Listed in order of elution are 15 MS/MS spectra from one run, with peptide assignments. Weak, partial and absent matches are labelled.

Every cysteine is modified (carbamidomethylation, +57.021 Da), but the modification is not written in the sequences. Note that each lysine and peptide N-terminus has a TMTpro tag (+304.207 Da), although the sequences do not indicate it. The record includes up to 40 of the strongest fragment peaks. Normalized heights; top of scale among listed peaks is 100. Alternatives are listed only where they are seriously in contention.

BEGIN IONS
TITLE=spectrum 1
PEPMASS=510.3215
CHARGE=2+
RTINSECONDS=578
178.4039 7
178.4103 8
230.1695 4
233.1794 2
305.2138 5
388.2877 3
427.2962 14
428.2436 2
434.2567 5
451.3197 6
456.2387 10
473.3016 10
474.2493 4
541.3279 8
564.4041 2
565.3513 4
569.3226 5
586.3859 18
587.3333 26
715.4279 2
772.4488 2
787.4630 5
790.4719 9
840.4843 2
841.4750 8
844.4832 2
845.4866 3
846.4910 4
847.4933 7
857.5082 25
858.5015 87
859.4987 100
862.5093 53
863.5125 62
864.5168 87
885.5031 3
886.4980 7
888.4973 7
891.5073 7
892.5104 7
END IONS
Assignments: none
ID: no confident match

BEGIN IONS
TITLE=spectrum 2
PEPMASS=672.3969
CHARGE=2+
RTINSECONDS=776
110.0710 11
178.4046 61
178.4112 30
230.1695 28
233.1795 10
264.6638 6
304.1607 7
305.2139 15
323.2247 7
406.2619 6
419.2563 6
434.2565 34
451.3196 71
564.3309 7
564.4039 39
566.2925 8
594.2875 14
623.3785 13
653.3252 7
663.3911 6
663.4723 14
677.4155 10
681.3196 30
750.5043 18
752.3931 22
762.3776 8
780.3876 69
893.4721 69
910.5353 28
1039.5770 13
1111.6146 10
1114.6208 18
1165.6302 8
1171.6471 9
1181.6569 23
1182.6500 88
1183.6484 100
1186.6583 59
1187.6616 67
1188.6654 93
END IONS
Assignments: none
ID: unassigned

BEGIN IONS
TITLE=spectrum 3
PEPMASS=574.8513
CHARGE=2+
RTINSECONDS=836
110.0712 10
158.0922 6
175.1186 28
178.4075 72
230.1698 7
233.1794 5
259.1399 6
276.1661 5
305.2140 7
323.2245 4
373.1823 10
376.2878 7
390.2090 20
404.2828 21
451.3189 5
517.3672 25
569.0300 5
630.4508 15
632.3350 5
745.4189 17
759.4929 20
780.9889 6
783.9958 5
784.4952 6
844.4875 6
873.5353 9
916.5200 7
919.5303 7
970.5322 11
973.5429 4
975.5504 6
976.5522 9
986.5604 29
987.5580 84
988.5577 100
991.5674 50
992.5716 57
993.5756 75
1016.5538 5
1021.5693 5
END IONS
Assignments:
y1	175.1186
b2	517.3672
b1	404.2828
b4	759.4929
y3	390.2090
y6	745.4189
b3	630.4508
y3-NH3	373.1823
b5	873.5353
intact tag	305.2140
a1	376.2878
y1-NH3	158.0922
y2-NH3	259.1399
y5	632.3350
y2	276.1661
ID: VIIENTR
Confidence: highly likely, 95%

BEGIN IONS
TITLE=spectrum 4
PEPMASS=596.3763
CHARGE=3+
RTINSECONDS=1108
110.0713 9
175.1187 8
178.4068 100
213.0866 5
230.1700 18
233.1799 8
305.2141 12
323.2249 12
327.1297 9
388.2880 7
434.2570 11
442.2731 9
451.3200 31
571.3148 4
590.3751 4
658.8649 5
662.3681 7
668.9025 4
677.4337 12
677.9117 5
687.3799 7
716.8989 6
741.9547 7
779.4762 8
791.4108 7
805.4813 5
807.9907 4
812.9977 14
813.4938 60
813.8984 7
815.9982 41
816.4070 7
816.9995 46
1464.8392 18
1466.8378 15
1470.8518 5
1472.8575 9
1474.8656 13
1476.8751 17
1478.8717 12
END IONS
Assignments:
y1	451.3200
intact tag	305.2141
y6++	677.4337
b1	434.2570
b4	791.4108
b3	662.3681
parent-H2O+++	590.3751
b6++	668.9025
ID: ELDELKK
Confidence: about even, 40%
Also possible: EVEELKK (less likely, 15%); EVEEKIK (less likely, 10%); something unlisted (less likely, 35%)

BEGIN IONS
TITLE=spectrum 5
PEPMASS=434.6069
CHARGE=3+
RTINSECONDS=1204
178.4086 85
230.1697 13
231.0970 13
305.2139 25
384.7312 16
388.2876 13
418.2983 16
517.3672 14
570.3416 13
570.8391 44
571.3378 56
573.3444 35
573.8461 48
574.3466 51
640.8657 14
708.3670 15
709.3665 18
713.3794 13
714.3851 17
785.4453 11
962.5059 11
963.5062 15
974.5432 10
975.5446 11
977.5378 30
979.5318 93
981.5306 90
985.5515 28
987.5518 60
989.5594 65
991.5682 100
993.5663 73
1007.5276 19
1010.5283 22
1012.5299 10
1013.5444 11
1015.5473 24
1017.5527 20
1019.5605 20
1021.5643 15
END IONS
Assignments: none
ID: unknown

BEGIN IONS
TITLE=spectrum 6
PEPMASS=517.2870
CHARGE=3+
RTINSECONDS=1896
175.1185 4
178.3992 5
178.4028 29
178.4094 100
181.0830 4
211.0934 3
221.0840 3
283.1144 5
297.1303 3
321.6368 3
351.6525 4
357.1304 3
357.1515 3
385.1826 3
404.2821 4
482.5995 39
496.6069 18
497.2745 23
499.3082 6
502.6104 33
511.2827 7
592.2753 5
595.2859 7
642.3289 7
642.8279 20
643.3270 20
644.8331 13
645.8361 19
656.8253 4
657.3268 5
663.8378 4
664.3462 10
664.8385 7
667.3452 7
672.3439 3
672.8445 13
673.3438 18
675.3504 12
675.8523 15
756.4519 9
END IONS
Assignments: none
ID: unidentified

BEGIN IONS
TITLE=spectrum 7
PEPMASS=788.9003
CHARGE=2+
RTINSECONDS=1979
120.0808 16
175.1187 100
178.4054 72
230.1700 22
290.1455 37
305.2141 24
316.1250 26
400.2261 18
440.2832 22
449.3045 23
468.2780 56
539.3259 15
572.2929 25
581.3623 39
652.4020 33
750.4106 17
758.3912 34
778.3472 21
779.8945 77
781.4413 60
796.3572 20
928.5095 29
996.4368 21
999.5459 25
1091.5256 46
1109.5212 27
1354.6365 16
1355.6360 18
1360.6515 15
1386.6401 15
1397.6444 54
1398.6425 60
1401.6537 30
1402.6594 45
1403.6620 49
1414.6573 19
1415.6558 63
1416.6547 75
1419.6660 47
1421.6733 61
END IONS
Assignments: none
ID: not identified

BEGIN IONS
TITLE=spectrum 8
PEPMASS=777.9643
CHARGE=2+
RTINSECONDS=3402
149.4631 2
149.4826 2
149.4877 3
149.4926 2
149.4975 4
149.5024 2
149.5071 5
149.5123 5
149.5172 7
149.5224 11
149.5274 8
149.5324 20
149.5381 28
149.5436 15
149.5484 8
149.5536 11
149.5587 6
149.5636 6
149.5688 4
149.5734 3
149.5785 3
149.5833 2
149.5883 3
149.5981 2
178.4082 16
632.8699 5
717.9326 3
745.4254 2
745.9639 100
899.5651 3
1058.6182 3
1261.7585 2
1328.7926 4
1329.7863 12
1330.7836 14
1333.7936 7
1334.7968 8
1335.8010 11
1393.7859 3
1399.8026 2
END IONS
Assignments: none
ID: no peptide assigned

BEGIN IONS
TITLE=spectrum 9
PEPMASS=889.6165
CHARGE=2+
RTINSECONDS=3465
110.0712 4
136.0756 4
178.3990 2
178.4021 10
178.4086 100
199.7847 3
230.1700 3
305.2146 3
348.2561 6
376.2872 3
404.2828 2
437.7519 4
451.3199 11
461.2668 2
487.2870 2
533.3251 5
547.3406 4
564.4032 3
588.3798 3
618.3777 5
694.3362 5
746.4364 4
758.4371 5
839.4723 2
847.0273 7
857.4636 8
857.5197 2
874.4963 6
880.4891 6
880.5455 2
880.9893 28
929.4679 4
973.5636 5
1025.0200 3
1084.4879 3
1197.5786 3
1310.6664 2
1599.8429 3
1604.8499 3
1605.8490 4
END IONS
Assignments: none
ID: unassigned

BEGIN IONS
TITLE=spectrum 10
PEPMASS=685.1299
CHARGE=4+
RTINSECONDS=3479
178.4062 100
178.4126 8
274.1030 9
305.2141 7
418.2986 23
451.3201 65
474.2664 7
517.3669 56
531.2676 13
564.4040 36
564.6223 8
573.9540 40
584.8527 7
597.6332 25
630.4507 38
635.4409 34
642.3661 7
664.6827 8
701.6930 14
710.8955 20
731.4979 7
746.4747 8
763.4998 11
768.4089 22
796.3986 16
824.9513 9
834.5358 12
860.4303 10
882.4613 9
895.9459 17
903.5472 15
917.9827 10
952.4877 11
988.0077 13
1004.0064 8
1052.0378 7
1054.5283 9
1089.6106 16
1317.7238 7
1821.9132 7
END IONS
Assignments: none
ID: not identified

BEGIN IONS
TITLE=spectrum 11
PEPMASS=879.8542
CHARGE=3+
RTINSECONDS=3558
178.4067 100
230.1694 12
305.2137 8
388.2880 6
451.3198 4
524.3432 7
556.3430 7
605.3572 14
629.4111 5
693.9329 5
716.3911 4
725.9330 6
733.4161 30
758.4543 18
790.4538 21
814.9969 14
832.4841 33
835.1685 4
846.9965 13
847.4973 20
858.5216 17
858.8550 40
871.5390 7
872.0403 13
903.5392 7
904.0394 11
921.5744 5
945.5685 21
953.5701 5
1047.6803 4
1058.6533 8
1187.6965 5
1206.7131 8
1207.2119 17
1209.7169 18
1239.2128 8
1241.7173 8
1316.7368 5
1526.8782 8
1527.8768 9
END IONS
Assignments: none
ID: unknown

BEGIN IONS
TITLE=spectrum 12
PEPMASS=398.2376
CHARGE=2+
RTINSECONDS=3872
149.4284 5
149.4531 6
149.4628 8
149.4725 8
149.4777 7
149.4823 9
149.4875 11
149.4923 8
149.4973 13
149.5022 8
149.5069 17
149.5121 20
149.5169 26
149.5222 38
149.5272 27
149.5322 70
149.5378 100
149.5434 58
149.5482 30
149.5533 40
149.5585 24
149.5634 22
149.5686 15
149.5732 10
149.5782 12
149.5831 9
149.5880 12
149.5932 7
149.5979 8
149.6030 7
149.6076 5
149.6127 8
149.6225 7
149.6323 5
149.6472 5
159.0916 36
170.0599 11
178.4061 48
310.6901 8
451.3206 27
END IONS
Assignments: none
ID: no peptide assigned

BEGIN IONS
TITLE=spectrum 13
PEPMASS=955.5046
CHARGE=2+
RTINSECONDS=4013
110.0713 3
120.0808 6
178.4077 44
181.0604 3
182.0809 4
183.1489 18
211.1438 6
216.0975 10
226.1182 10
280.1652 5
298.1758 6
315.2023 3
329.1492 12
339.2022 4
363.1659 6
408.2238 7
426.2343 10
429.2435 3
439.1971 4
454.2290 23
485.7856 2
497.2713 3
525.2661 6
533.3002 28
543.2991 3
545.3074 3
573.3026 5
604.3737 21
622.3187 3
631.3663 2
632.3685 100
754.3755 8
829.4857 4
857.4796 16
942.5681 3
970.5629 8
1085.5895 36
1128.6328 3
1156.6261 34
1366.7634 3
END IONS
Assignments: none
ID: no reliable match

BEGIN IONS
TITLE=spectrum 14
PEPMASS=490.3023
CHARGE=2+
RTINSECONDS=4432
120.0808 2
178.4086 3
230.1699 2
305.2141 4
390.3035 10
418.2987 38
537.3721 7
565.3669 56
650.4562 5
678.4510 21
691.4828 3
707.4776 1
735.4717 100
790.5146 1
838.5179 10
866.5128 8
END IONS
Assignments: none
ID: none found

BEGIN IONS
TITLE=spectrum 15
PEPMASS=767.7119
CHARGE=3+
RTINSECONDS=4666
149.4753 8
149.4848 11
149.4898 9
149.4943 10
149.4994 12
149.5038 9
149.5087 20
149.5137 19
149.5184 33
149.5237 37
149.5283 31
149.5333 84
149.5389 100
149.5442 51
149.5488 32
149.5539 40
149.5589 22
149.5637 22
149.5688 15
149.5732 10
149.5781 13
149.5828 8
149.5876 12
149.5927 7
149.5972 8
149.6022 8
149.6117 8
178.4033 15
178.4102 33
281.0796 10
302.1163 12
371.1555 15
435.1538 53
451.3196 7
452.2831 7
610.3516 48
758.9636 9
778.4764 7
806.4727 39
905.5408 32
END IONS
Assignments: none
ID: no reliable match

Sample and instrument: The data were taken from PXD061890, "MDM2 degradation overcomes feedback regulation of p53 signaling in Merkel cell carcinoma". Sample source (organism): Homo sapiens. Proteins were subjected to digestion with trypsin. Data were collected with HCD fragmentation on Orbitrap Fusion Lumos.